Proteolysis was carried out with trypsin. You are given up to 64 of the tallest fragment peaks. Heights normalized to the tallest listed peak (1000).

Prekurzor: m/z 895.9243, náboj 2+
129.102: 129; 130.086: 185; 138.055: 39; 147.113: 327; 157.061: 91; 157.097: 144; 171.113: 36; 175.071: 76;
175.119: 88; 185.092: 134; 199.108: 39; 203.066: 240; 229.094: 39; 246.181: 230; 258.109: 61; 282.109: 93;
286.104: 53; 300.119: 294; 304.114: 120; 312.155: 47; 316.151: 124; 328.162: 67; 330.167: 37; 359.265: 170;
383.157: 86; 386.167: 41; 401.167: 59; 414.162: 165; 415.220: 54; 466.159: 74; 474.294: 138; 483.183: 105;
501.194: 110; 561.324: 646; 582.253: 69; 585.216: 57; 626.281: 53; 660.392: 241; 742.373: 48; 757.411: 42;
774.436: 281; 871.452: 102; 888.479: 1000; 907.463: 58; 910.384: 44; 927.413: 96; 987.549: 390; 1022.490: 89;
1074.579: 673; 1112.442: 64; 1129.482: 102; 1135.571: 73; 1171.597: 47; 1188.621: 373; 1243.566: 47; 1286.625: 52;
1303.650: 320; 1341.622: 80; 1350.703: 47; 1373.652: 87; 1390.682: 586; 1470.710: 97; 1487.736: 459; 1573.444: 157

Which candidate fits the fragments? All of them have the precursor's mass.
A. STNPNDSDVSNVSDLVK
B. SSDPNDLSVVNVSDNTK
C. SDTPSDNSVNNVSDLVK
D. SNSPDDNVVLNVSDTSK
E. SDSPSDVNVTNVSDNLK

Best fit: C
b and y ions matched in the spectrum: 7 for A, 3 for B, 17 for C, 4 for D and 2 for E.

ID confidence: confident, 99%
Assignments:
* 129.102 = y1-H2O
* 130.086 = y1-NH3
* 147.113 = y1
* 157.097 = internal-PS-CO
* 171.113 = internal-TP-CO
* 175.071 = a2
* 185.092 = internal-PS
* 199.108 = internal-TP
* 203.066 = b2
* 229.094 = internal-NN
* 246.181 = y2
* 282.109 = internal-PSD-H2O
* 286.104 = b3-H2O
* 300.119 = internal-PSD
* 304.114 = b3
* 316.151 = internal-SDL
* 328.162 = internal-VNN
* 359.265 = y3
* 383.157 = b4-H2O
* 401.167 = b4
* 414.162 = internal-PSDN
* 415.220 = internal-VSDL
* 474.294 = y4
* 501.194 = internal-PSDNS
* 561.324 = y5
* 585.216 = b6-H2O
* 660.392 = y6
* 757.411 = y7-NH3
* 774.436 = y7
* 871.452 = y8-NH3
* 888.479 = y8
* 987.549 = y9
* 1074.579 = y10
* 1171.597 = y11-NH3
* 1188.621 = y11
* 1286.625 = y12-NH3
* 1303.650 = y12
* 1373.652 = y13-NH3
* 1390.682 = y13
* 1470.710 = y14-NH3
* 1487.736 = y14